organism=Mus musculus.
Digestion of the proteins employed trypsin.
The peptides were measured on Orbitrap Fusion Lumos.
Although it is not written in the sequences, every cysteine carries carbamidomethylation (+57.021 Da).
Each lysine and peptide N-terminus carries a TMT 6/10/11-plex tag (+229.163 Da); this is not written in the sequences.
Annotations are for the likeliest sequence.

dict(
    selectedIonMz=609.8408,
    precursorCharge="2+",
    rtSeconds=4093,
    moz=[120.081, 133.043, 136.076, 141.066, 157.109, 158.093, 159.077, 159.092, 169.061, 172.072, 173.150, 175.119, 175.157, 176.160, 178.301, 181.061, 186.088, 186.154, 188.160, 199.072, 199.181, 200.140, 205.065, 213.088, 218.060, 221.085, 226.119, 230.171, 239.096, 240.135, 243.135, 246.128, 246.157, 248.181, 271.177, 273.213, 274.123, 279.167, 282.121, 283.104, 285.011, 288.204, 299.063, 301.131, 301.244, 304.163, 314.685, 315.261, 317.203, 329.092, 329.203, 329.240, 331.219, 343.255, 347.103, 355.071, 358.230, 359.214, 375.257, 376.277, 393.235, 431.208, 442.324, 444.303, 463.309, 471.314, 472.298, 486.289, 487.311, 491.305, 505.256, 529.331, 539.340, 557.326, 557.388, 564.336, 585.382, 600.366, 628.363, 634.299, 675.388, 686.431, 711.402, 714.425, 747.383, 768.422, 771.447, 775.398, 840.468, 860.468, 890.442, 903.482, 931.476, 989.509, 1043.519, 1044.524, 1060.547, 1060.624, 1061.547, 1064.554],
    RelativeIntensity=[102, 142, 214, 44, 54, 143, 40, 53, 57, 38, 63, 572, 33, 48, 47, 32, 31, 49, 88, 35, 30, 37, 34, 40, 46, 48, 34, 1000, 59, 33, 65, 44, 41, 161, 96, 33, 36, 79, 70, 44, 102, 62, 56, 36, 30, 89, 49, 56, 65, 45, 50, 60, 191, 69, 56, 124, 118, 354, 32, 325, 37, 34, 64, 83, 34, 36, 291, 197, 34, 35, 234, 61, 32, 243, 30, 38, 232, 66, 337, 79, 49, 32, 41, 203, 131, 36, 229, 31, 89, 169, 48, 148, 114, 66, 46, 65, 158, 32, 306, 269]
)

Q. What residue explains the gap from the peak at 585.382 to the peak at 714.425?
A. The two peaks differ by 129.043; this matches glutamate (E), residue mass 129.043.

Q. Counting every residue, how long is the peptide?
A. 8 residues in total.

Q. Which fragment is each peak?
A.
ion	m/z
tag ion	230.171
y1	175.119
b1	359.214
b2	472.298
y4	505.256
b3	585.382
b5	771.447
b4	714.425
a1	331.219
y7	860.468
a6	903.482
y1-NH3	158.093
imm. C(cam)	133.043
y6	747.383
b6	931.476
y2-NH3	271.177
a2	444.303
y5	634.299
y2	288.204
internal EGC	347.103
y1-H2O	157.109
internal EGC-H2O	329.092
y3-NH3	431.208
a4	686.431
a3	557.388

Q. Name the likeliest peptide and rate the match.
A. EIIEGCIR - confident

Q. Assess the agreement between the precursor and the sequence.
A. Theory gives m/z 609.8393; the error is then +2.4 ppm.

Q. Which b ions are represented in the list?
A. b1, b2, b3, b4, b5 and b6.

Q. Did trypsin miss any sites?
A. The peptide contains none.

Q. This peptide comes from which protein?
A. Serine/threonine-protein kinase WNK3 (Wnk3, Q80XP9), residues 379 to 386 (other genes whose proteins hold it: 2).